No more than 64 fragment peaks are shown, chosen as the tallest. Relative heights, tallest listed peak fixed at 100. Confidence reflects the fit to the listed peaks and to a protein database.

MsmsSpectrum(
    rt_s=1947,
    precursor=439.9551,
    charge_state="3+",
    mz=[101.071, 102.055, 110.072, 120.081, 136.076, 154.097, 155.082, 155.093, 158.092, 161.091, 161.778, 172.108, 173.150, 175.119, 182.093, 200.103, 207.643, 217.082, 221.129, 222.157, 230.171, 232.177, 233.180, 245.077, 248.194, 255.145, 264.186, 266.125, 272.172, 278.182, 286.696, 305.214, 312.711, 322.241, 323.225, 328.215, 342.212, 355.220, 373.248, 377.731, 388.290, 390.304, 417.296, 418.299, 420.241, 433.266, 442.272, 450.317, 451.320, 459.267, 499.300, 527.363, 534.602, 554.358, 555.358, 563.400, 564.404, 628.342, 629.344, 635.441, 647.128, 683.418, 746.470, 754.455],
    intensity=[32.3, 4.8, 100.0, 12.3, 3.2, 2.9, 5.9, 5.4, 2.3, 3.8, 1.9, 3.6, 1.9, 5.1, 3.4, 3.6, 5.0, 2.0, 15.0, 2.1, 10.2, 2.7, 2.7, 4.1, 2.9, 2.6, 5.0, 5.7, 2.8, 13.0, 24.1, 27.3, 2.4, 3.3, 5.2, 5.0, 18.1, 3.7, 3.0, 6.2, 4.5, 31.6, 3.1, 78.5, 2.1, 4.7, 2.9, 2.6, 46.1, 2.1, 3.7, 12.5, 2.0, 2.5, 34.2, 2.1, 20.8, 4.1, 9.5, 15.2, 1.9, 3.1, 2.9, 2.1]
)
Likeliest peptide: (tmtpro)-AHIGAIK(tmtpro)
ID confidence: 35%
Competing matches: (tmtpro)-AHLGALK(tmtpro) (35%); none of these (30%)
Annotation, taking the likeliest candidate: 110.072 = Imm-H, 305.214 = tag ion, 342.212 = b4^2+, 377.731 = b5^2+, 451.320 = y1, 564.404 = y2, 635.441 = y3, 683.418 = b4, 754.455 = b5

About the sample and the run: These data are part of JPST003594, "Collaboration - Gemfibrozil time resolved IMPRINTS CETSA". Sample: Homo sapiens. Time-resolved IMPRINTS-CETSA (thermal shift proteomics) study of PC3 prostate cancer cells treated with 1 mM gemfibrozil, to find proteins whose thermal stability changes over time after treatment. DMSO control and four treatment times (30 min, 2 h, 6 h, 12 h) in three biological replicates were TMT16-multiplexed per heating temperature and fractionated before LC-MS. Recorded for this sample: strain: PC3; fraction: 17. Proteins were subjected to digestion with trypsin. The instrument was Q Exactive, and the fragmentation method was HCD.